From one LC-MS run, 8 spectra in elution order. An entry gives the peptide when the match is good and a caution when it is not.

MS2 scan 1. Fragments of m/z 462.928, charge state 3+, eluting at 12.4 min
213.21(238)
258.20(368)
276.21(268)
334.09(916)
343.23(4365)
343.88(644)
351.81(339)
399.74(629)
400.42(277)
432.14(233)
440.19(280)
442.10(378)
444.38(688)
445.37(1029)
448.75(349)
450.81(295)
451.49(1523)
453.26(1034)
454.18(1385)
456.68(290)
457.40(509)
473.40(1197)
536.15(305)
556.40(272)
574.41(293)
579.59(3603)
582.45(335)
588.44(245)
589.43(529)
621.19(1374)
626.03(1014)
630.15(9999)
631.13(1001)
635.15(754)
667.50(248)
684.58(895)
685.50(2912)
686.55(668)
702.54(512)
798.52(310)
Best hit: KTSGSKIPDNAIR
Confidence: 0.99
Explained intensity: 66%
Stretches of unproven order: G4-K6, N10-R13
Peak identities: 213.21 b2-NH3, 343.23 y6++, 444.38 b5-NH3, 473.40 y4, 536.15 y10++, 579.59 y11++, 588.44 y5, 589.43 b6, 621.19 y12-H2O++, 630.15 y12++, 684.58 b7-H2O, 685.50 y6, 686.55 y6 13C, 702.54 b7, 798.52 y7

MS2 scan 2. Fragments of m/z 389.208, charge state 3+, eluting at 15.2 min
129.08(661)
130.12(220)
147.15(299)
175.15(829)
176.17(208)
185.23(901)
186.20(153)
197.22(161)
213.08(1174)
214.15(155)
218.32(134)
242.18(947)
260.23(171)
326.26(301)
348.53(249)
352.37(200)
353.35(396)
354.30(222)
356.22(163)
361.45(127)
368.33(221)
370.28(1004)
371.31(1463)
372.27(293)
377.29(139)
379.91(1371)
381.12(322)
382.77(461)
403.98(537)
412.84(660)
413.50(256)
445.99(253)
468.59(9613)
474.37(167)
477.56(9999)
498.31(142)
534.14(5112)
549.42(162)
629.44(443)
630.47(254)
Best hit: VLEEKYQEK
Confidence: 0.99
Explained intensity: 46%
Stretches of unproven order: E4-E8
Peak identities: 129.08 y1-H2O, 147.15 y1, 185.23 a2, 213.08 b2, 412.84 y6++, 477.56 y7++, 534.14 y8++

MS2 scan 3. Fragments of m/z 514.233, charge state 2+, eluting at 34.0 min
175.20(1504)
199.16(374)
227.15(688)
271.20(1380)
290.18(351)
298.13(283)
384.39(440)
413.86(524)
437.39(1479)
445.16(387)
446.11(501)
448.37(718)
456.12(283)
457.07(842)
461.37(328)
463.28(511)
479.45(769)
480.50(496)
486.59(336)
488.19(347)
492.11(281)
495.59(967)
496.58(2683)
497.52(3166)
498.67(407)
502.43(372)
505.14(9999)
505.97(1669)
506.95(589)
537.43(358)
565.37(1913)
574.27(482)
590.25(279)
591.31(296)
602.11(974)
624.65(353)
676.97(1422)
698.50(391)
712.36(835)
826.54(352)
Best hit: GGSNFQFDR
Confidence: 0.99
Explained intensity: 46%
Stretches of unproven order: G1-S3
Peak identities: 175.20 y1, 290.18 y2, 298.13 b4-H2O, 413.86 y6++, 437.39 y3, 463.28 b5, 505.14 p-H2O++, 565.37 y4, 574.27 b6-NH3, 591.31 b6, 712.36 y5, 826.54 y6

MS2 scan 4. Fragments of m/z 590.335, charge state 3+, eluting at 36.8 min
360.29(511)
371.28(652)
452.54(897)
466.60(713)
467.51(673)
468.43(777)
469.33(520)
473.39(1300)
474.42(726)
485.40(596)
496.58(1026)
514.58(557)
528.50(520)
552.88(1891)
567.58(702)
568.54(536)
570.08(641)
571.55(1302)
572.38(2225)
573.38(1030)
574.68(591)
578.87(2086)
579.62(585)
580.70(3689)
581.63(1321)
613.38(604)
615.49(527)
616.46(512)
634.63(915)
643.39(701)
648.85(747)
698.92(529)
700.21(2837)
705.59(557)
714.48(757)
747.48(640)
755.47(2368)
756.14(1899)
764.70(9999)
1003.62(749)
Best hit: LKELEEKNAQLLNAR
Confidence: 0.99
Explained intensity: 54%
Stretches of unproven order: K7-A9, Q10-L11, N13-R15
Peak identities: 360.29 y3, 371.28 b3, 473.39 y4, 514.58 y9++, 528.50 b9++, 552.88 y14+++, 578.87 y10++, 613.38 b5, 634.63 y11-H2O++, 643.39 y11++, 648.85 b11++, 700.21 y12++, 705.59 b12++, 714.48 y6, 755.47 y13-H2O++, 764.70 y13++

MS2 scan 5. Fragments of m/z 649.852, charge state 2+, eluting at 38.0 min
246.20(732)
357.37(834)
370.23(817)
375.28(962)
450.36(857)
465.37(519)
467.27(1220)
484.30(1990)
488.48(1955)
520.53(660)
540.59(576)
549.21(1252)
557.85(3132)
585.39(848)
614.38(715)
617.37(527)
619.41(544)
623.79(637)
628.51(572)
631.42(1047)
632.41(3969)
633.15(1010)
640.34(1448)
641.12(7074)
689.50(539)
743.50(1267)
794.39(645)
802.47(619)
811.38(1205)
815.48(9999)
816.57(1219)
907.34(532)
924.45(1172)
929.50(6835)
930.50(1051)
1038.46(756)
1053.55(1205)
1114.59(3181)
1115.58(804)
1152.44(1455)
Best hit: ALGQNPTEIEVK
Confidence: 0.99
Explained intensity: 73%
Stretches of unproven order: G3-Q4, P6-T7, V11-K12
Peak identities: 246.20 y2, 370.23 b4, 375.28 y3, 465.37 y8++, 467.27 b5-NH3, 484.30 b5, 488.48 y4, 520.53 y9-H2O++, 557.85 y10++, 614.38 y11++, 617.37 y5, 641.12 p-H2O++, 794.39 b8-NH3, 811.38 b8, 815.48 y7, 816.57 y7 13C, 907.34 b9-NH3, 924.45 b9, 929.50 y8, 930.50 y8 13C, 1053.55 b10, 1114.59 y10, 1115.58 y10 13C

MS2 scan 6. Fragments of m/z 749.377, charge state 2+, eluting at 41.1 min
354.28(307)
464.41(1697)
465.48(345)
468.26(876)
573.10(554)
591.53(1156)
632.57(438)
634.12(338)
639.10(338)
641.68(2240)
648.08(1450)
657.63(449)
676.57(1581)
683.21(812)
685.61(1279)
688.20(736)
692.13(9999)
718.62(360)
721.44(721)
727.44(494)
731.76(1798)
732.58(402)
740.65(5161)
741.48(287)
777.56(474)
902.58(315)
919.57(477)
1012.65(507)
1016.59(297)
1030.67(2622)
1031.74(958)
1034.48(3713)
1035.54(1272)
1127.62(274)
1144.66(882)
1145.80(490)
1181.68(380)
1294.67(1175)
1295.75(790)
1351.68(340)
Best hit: DTHNPRPTDFLGK
Confidence: 0.99
Explained intensity: 87%
Stretches of unproven order: P5-R6, P7-T8
Peak identities: 354.28 b3, 464.41 y4, 465.48 y4 13C, 468.26 b4, 573.10 y10++, 591.53 b10++, 632.57 y11-H2O++, 641.68 y11++, 648.08 b11++, 676.57 b12++, 683.21 y12-H2O++, 692.13 y12++, 721.44 b6, 740.65 p-H2O++, 777.56 y7, 902.58 b8-NH3, 919.57 b8, 1012.65 y9-H2O, 1016.59 b9-H2O, 1030.67 y9, 1031.74 y9 13C, 1034.48 b9, 1035.54 b9 13C, 1127.62 y10-NH3, 1144.66 y10, 1145.80 y10 13C, 1181.68 b10, 1294.67 b11, 1295.75 b11 13C, 1351.68 b12

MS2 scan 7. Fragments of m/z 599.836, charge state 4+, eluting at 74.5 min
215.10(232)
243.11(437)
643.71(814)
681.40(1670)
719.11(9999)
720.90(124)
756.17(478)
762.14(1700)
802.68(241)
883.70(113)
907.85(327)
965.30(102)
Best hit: IELLNPLGDKSPIQNFLDKNK
Confidence: 0.90
Explained intensity: 92%
Stretches of unproven order: L4-N5, P6-L7, G8-K21
Peak identities: 215.10 a2, 643.71 y17+++ or y11-H2O++, 681.40 y18+++, 719.11 y19+++, 762.14 y20+++, 802.68 y14++, 907.85 y16++

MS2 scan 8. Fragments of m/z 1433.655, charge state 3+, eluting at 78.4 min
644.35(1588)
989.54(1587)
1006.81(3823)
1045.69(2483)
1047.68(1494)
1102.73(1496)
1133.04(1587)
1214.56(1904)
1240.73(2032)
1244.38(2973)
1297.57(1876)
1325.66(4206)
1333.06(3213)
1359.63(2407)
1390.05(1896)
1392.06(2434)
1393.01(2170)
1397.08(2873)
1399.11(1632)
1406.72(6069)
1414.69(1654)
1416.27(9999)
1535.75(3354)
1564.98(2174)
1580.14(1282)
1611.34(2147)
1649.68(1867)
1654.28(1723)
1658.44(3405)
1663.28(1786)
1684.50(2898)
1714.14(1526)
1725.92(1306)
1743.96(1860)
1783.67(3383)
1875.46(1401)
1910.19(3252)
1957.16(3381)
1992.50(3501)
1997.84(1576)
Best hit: NNM[Oxidation]TGAENYNLYDSIDDEVLQAYNEFTLATMVYYGLK
Confidence: 0.60
Peak identities: 1006.81 y17++, 1045.69 y9, 1244.38 b22++, 1325.66 b23++, 1392.06 y24++, 1406.72 y12, 1535.75 y13, 1649.68 y14, 1654.28 b29-H2O++, 1663.28 b29++, 1714.14 b30++, 1783.67 y30++, 1910.19 b33++

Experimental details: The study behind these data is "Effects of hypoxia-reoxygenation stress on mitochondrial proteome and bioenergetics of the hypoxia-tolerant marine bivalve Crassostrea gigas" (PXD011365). Organism(s): Magallana gigas. Sample conditions: material: gill mitochondria. Digest: trypsin. Note that fragmentation was by CID. Fragment m/z values are accurate only to about 0.5.